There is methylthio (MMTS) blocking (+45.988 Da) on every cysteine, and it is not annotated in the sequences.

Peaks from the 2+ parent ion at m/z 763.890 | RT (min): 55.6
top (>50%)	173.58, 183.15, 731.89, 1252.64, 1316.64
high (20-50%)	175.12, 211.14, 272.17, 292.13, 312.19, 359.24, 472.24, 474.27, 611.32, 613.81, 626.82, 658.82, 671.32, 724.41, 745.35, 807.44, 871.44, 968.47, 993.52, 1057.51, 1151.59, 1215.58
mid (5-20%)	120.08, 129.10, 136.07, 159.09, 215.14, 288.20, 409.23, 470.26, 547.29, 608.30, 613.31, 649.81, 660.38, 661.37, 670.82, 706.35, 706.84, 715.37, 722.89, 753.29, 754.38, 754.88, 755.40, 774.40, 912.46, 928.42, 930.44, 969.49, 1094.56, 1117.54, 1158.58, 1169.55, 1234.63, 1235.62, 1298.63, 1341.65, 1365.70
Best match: PITGTWM[+15.9949]LHDAIR (0.99)
Modifications: oxidation on M7 | Formula: C68H107N19O19S | Calculated mass: 1525.7711 Da | Intensity explained: 60% | Bond coverage: 12 of 12 | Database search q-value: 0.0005 | Source protein: Uncharacterized protein (Gm5570, Q3UYE3) | Protein's organism: Mus musculus | Neutral mass: 1525.765 Da | Peptide ends: one end was not made by the enzyme
Peaks accounted for: 159.09 imm. W; 175.12 y1+; 183.15 a2+; 211.14 b2+; 215.14 IT internal; 288.20 y2+; 312.19 b3+; 359.24 y3+; 470.26 b5+; 474.27 y4+; 608.30 y10++; 611.32 y5+; 626.82 y11-CH4SO++; 649.81 y11-H2O++; 658.82 y11++; 706.35 y12-H2O++; 715.37 y12++; 724.41 y6+; 731.89 parent-CH4SO++; 754.88 parent-H2O++; 807.44 y7-CH4SO+; 871.44 y7+; 993.52 y8-CH4SO+; 1057.51 y8+; 1151.59 y10-CH4SO+; 1158.58 y9+; 1215.58 y10+; 1252.64 y11-CH4SO+; 1298.63 y11-H2O+; 1316.64 y11+

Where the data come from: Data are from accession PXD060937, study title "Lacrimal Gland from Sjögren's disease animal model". Species of origin: Mus musculus. Sample conditions: material: lacrimal gland; strain: BALB/c; health: healthy control; time: 38 weeks of age; extract: urea lysate, S-Trap tryptic digest. Enzymatic digestion was performed using trypsin. Fragmentation by HCD; spectra measured on Orbitrap Fusion ETD.